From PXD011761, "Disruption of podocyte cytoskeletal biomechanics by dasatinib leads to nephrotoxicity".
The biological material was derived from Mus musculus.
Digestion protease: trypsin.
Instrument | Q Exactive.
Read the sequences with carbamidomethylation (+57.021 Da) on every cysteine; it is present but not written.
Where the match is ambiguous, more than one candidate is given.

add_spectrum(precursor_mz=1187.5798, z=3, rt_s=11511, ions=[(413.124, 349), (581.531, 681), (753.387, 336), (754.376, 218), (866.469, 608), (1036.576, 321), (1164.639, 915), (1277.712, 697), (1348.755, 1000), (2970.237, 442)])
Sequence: ELM(ox)YSGALLFFSHGQQNSAADLSM(ox)LVLESLEK
Confidence: possible, 60%
Fragment ions:
m/z 1164.639: y(10)
m/z 1277.712: y(11)